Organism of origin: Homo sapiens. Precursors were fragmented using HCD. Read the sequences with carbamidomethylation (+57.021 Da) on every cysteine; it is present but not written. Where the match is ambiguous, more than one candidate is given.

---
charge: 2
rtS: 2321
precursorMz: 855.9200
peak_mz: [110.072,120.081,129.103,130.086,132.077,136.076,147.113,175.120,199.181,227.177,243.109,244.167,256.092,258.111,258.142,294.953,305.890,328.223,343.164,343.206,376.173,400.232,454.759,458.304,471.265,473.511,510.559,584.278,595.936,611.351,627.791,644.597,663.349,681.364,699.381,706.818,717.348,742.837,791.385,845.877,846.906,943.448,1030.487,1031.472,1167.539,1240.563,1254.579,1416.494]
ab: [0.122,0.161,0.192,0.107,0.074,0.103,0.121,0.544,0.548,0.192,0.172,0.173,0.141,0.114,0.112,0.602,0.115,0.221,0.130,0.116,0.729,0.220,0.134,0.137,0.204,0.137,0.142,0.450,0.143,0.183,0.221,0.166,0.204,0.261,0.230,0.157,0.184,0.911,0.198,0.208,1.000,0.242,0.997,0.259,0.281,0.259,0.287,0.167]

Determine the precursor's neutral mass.
1709.825 Da, obtained as 2 × (m/z − 1.00728).

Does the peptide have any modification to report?
No reportable modification.

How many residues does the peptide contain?
16 amino acid residues.

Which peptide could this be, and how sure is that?
LLTESHSEDEVAGPAR (confidence 99%)

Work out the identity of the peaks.
ion	m/z
immonium H	110.072
y_1+	175.120
a_2+	199.181
b_2+	227.177
b_3+	328.223
y_3+	343.206
y_4+	400.232
y_5+	471.265
y_11++	584.278
y_12++	627.791
b_6-H2O+	663.349
b_6+	681.364
y_7+	699.381
y_14++	742.837
p-H2O++	846.906
y_9+	943.448
y_10+	1030.487
y_11+	1167.539
b_11+	1240.563
y_12+	1254.579

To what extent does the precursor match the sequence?
A theoretical m/z of 855.9183 puts the error at +2.0 ppm.

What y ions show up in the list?
y1, y3, y4, y5, y7, y9, y10, y11, y12 and y14.

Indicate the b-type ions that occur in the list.
b2, b3, b6 and b11.